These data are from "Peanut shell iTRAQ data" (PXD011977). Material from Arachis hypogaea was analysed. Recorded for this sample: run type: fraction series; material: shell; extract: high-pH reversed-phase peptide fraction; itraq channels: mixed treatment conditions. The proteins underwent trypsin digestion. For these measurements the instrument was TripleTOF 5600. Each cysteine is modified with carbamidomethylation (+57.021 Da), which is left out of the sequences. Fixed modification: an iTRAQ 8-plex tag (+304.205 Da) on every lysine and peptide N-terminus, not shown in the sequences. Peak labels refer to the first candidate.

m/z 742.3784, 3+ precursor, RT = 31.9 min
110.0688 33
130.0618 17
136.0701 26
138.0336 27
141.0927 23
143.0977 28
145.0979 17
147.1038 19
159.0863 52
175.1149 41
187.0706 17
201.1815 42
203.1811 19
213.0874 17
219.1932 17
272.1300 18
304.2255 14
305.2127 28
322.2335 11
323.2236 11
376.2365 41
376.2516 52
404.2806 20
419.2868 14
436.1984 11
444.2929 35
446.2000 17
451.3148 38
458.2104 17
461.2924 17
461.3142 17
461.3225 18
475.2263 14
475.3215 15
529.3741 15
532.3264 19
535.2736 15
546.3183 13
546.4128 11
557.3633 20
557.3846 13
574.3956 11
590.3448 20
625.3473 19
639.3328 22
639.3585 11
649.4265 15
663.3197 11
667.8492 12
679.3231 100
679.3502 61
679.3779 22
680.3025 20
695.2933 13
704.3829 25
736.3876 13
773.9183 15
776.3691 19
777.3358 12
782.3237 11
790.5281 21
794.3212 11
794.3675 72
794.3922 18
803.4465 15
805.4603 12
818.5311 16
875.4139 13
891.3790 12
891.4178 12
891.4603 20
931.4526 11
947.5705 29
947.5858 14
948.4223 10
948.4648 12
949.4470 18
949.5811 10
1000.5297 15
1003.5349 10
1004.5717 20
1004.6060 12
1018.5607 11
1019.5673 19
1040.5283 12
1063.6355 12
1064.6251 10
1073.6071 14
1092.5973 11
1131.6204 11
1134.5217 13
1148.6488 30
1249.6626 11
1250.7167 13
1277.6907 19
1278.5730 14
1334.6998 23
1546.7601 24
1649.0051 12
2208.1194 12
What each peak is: 272.1300 (y2-NH3) | 305.2127 (tag ion) | 458.2104 (y3-NH3) | 461.3142 (b1) | 546.3183 (b7(2+)) | 546.4128 (a2) | 557.3633 (b2-NH3) | 574.3956 (b2) | 639.3328 (b9(2+)) | 667.8492 (b10(2+)) | 679.3231 (y5) | 695.2933 (y13-H2O(2+)) | 777.3358 (y6-NH3) | 790.5281 (a4) | 794.3675 (y6) | 818.5311 (b4) | 891.4178 (y7) | 947.5705 (b5) | 948.4223 (y8) | 1004.5717 (b6) | 1073.6071 (b7-H2O) | 1131.6204 (b8-NH3) | 1148.6488 (b8) | 1277.6907 (b9) | 1278.5730 (y12) | 1334.6998 (b10) | 1546.7601 (b12)
Possible peptides:
  RLPFEGSGEGPN[Deamidated]GFWNR [98%]
Modifications: deamidation on N12 | Formula: C93[13C]7H145N28[15N]O29 | Calculated monoisotopic mass: 2224.0968 Da | Intensity explained: 31% | Bond coverage: 11 of 16 | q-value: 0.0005